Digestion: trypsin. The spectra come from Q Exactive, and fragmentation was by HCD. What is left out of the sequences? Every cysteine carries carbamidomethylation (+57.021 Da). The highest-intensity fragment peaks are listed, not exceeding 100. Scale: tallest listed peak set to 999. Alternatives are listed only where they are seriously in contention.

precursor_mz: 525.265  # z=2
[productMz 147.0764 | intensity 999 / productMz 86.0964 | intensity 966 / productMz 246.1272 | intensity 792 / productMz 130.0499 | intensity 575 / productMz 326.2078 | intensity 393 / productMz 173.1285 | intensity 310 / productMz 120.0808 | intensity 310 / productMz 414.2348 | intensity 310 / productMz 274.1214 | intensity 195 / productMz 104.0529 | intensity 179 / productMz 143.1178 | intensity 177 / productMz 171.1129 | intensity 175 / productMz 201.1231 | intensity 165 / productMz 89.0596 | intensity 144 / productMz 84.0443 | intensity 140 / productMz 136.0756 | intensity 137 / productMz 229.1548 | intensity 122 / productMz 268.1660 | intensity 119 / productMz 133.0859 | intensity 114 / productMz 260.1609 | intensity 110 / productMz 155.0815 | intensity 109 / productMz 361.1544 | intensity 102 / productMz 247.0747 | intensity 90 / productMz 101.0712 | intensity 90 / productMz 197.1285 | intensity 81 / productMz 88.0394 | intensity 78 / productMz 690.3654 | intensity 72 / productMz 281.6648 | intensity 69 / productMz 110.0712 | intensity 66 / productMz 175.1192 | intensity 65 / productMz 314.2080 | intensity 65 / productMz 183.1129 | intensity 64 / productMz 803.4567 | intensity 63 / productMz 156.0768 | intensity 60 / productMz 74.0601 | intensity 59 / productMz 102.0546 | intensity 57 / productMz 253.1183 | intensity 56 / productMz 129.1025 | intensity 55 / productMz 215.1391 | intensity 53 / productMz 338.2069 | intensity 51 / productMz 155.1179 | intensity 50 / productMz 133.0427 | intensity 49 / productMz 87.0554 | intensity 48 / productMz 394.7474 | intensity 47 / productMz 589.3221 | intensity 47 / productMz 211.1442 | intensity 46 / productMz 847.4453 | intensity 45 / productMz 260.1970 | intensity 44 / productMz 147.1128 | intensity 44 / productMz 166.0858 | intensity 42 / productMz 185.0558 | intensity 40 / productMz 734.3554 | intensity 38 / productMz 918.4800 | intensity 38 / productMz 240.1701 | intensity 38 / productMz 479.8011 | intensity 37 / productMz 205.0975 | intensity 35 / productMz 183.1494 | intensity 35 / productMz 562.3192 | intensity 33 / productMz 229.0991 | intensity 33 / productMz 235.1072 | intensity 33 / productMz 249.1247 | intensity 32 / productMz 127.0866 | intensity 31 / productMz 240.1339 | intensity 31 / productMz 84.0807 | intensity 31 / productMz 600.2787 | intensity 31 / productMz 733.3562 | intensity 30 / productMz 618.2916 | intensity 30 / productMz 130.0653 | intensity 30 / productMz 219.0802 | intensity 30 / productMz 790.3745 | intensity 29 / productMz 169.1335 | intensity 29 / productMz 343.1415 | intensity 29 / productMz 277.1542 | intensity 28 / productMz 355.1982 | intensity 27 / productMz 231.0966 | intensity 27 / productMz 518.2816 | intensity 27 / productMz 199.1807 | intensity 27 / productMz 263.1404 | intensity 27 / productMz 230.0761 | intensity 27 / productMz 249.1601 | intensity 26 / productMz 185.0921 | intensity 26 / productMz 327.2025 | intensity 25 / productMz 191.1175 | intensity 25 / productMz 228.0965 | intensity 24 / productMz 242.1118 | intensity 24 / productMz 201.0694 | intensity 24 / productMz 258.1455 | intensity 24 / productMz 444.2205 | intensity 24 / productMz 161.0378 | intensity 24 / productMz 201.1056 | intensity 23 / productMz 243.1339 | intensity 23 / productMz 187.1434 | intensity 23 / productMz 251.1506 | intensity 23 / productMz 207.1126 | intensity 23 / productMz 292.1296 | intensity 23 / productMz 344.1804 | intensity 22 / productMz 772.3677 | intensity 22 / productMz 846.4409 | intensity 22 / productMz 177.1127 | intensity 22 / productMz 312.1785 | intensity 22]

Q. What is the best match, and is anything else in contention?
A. MDLTAEELK
Reliability: 99%
Not ruled out: none

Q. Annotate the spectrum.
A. 74.0601 T immonium, 84.0443 E-H2O immonium, 84.0807 K-NH3 immonium, 86.0964 L/I immonium, 88.0394 D immonium, 102.0546 E immonium, 104.0529 M immonium, 129.1025 y1-H2O, 147.1128 y1, 219.0802 a2, 247.0747 b2, 260.1970 y2, 518.2816 y4, 589.3221 y5, 690.3654 y6, 803.4567 y7, 918.4800 y8

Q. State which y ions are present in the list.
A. y1, y2, y4, y5, y6, y7 and y8.